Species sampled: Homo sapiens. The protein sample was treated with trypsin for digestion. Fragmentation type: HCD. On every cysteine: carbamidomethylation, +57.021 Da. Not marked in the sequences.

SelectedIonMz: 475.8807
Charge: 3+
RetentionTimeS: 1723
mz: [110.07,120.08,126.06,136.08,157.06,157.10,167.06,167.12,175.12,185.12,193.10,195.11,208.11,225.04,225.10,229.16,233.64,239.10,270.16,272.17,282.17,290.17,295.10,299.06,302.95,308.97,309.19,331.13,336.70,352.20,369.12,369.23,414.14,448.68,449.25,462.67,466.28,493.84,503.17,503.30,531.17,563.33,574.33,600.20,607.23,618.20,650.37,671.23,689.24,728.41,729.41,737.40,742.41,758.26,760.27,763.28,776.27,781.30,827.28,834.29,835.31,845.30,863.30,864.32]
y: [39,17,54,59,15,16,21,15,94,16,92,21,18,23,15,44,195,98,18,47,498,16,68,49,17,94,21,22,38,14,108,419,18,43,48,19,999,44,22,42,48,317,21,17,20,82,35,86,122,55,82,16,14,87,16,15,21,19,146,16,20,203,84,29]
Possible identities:
  DMM[+15.9949]HSASSPPPPR (confidence 65%)
  DM[+15.9949]MHSASSPPPPR (confidence 30%)
The site of the modification is ambiguous.
Protein match: Interleukin-12 receptor subunit beta-2 (IL12RB2, Q99665) | Organism: Homo sapiens
Fragment matches (top candidate): y4 466.28, y5++ 282.17, y3 369.23, y5 563.33, b8-H2O 845.30, y4++ 233.64, b6 689.24, y1 175.12, b7-H2O 758.26, b6-H2O 671.23, b8 863.30, b5 618.20, y4-NH3 449.25, b4 531.17, y2 272.17, imm. H 110.07, y6 650.37, a4 503.17, b7 776.27, PP internal 195.11, a8 835.31, b5-H2O 600.20, y3++ 185.12, y7 737.40, PP-CO internal 167.12, HS internal 225.10, y3-NH3 352.20